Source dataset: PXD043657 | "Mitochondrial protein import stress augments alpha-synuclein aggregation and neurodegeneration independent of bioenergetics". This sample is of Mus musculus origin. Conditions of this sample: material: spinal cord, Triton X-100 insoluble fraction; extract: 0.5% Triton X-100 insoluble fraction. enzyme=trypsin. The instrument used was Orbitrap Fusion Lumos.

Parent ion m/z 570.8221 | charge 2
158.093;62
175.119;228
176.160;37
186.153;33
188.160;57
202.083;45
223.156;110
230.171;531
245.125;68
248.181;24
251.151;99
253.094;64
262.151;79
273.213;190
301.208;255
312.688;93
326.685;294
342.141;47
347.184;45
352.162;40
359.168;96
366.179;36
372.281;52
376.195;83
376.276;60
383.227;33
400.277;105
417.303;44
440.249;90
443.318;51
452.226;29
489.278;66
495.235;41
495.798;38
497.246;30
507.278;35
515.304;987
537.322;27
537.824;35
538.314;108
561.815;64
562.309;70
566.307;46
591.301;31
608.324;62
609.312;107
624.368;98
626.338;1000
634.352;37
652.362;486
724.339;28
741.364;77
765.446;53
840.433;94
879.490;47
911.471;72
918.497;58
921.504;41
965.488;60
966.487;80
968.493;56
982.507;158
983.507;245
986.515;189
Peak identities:
175.119	y1+
262.151	y2+
376.195	y3+
489.278	y4+
626.338	y5+
741.364	y6+
840.433	y7+
301.208	b1+
400.277	b2+
515.304	b3+
652.362	b4+
326.685	b4++
765.446	b5+
383.227	b5++
879.490	b6+
440.249	b6++
158.093	y1-NH3+
245.125	y2-NH3+
359.168	y3-NH3+
608.324	y5-H2O+
609.312	y5-NH3+
724.339	y6-NH3+
634.352	b4-H2O+
273.213	a1+
372.281	a2+
624.368	a4+
561.815	prec-H2O++
562.309	prec-NH3++
202.083	internal-NS
223.156	internal-HI-CO
251.151	internal-HI
253.094	internal-DH
352.162	internal-VDH
366.179	internal-DHI
452.226	internal-HINS
230.171	cleaved tag
Sequence: [TMT6plex]-AVDHINSR 0.99
Mods: a TMT 6/10/11-plex tag on the N-terminus | Elemental formula: C45[13C]4H82N15[15N]O15 | Bonds covered: 7 of 7 | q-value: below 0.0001 | Species: Mus musculus | Observed mass: 1139.630 Da | Residues the ladder does not order: none